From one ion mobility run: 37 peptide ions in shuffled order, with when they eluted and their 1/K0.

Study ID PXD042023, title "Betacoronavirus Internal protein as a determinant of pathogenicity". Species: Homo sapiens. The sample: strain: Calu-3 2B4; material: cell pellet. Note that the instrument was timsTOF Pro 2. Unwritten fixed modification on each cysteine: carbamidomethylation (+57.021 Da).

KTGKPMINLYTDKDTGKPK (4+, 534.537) RT 14.6 min; 1/K0 = 0.847
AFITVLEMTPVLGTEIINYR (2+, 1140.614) RT 56.3 min; 1/K0 = 1.268
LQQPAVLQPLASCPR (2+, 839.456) RT 37.0 min; 1/K0 = 1.074
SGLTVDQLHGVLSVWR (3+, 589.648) RT 45.1 min; 1/K0 = 0.831
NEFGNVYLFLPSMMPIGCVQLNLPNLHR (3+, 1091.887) RT 56.2 min; 1/K0 = 1.105
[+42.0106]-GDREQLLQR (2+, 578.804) RT 20.6 min; 1/K0 = 0.882
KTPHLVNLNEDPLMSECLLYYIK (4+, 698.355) RT 48.1 min; 1/K0 = 0.956
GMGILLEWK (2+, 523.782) RT 44.9 min; 1/K0 = 0.848
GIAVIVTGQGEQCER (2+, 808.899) RT 29.0 min; 1/K0 = 1.028
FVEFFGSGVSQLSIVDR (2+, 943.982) RT 49.4 min; 1/K0 = 1.142
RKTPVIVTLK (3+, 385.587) RT 16.3 min; 1/K0 = 0.761
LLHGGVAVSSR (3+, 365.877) RT 14.6 min; 1/K0 = 0.757
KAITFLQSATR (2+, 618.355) RT 23.7 min; 1/K0 = 0.924
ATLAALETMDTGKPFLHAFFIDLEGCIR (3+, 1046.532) RT 53.5 min; 1/K0 = 1.147
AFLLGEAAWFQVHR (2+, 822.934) RT 46.2 min; 1/K0 = 1.151
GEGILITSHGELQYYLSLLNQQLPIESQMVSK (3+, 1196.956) RT 55.0 min; 1/K0 = 1.150
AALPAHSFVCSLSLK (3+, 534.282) RT 37.6 min; 1/K0 = 0.809
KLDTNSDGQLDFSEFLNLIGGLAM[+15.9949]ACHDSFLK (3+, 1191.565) RT 57.6 min; 1/K0 = 1.152
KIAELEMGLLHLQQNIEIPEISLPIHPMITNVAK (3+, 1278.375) RT 52.7 min; 1/K0 = 1.327
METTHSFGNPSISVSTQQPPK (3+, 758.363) RT 28.3 min; 1/K0 = 0.909
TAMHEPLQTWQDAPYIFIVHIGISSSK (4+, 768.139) RT 50.8 min; 1/K0 = 1.010
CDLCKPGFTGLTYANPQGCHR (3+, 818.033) RT 29.9 min; 1/K0 = 1.005
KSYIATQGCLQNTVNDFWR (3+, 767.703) RT 40.8 min; 1/K0 = 0.922
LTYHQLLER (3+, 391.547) RT 25.6 min; 1/K0 = 0.754
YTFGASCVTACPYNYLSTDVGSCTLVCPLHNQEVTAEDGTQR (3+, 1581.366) RT 46.9 min; 1/K0 = 1.314
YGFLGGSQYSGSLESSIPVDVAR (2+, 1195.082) RT 46.7 min; 1/K0 = 1.280
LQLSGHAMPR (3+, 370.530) RT 18.8 min; 1/K0 = 0.739
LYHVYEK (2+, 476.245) RT 12.9 min; 1/K0 = 0.827
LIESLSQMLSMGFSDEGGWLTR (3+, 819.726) RT 56.5 min; 1/K0 = 0.956
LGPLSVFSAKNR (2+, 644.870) RT 32.7 min; 1/K0 = 0.990
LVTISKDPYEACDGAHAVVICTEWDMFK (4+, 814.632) RT 44.9 min; 1/K0 = 1.049
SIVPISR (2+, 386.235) RT 22.9 min; 1/K0 = 0.749
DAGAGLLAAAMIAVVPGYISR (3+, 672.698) RT 57.2 min; 1/K0 = 0.973
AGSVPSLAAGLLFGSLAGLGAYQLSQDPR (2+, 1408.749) RT 58.4 min; 1/K0 = 1.406
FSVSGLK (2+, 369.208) RT 24.3 min; 1/K0 = 0.717
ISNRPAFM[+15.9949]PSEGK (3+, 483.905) RT 15.9 min; 1/K0 = 0.815
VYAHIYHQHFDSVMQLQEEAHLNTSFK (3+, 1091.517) RT 37.1 min; 1/K0 = 1.239